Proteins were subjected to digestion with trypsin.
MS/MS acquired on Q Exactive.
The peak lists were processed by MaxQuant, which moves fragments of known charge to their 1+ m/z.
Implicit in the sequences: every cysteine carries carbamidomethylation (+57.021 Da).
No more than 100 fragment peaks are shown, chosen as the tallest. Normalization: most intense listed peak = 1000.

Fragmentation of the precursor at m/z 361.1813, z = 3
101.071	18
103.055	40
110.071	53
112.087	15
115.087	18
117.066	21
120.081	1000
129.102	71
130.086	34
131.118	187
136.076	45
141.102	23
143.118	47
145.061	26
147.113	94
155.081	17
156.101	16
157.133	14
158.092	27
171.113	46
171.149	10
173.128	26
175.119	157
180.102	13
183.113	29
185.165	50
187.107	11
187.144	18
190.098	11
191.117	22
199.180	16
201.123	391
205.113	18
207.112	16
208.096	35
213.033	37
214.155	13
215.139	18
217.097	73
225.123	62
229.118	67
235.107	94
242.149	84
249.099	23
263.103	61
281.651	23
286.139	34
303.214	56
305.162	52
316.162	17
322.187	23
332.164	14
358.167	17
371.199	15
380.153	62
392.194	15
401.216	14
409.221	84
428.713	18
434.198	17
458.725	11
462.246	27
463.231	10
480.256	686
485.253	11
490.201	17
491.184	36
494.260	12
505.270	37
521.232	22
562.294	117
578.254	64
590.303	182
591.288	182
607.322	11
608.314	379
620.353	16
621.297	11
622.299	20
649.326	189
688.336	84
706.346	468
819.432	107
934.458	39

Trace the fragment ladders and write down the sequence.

In neutral form, the 3+ precursor at m/z 361.1813 has a mass of 1080.522 Da.

y ladder, starting at 19.018 for water plus a proton, read from the C-terminus:
y1 147.113: +128.095 = K
y2 303.214: +156.101 = R
y4 505.270: +202.056 = a gap consistent with D + S
y5 562.294: +57.024 = G
y6 649.326: +87.032 = S
y7 706.346: +57.020 = G
y8 819.432: +113.086 = L/I
y9 934.458: +115.026 = D
Remaining mass between the last y ion and MH+: 147.07 = F

Together the steps give FDLGSG[202.056 Da]RK, with each open stretch written as its mass. I and L are not distinguished.

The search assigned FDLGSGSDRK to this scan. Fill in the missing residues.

SD weighs 202.059, for the gap of 202.056.
Peptide mass: 1080.520 Da (calculated).

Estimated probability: 99%
Peak assignments: 112.087 (immonium R-NH3), 120.081 (immonium F), 129.102 (y1-H2O), 130.086 (y1-NH3), 147.113 (y1), 235.107 (a2), 263.103 (b2), 281.651 (y5²⁺), 286.139 (DLG internal), 303.214 (y2), 316.162 (y6-H2O²⁺), 401.216 (y3-NH3), 458.725 (y9-H2O²⁺), 505.270 (y4), 562.294 (y5), 649.326 (y6), 688.336 (y7-H2O), 706.346 (y7), 819.432 (y8), 934.458 (y9)